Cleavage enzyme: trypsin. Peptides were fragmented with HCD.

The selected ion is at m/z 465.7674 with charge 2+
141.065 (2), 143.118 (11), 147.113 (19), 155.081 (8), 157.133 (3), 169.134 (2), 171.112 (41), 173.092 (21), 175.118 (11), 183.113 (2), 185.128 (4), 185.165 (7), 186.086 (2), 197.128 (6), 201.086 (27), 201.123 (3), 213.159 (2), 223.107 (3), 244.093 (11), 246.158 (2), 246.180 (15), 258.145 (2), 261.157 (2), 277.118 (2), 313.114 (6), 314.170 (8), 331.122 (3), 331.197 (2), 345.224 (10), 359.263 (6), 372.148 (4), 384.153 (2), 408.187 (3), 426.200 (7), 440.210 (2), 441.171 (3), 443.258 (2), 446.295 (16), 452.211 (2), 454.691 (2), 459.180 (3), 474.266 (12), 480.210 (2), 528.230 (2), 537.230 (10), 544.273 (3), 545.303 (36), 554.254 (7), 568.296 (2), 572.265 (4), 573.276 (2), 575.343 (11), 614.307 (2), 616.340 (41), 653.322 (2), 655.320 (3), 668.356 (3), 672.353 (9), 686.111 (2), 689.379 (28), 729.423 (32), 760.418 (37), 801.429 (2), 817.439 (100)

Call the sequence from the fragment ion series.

The uncharged mass of the precursor at m/z 465.7674 (2+) is 929.520 Da.

Reading the y ions from the C-terminus, with water plus a proton (19.018) as the start:
y1 147.113: +128.095 = K
y2 246.180: +99.067 = V
y3 359.263: +113.083 = L/I
y4 446.295: +87.032 = S
y5 575.343: +129.048 = E
y6 689.379: +114.036 = N
y7 760.418: +71.039 = A
y8 817.439: +57.021 = G
Taking the last y ion from MH+ leaves 113.09 = L/I

b ions read from the N-terminal end; the starting point is a proton (1.007):
b2 171.112: +170.105 = a gap consistent with A + V, or G + L/I
b(n) 572.265: +401.153 = a stretch of undetermined residues
MH+ less water exceeds the last b ion by 340.25, corresponding to a stretch of undetermined residues

The match is LGANESLVK (calculated mass 929.518 Da). The mass differences alone cannot distinguish L from I.

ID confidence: 0.99
Marked peaks: y1 (147.113), y2 (246.180), y3 (359.263), y4 (446.295), y5 (575.343), y6 (689.379), y7 (760.418), y8 (817.439), b2 (171.112), b6 (572.265), y6-NH3 (672.353), b6-H2O (554.254), a2 (143.118), a6 (544.273), internal SL-H2O (183.113), internal LV-CO (185.165), internal AN (186.086), internal SL (201.123), internal LV (213.159), internal NE (244.093), internal NES-H2O (313.114), internal NES (331.122), internal GANE (372.148)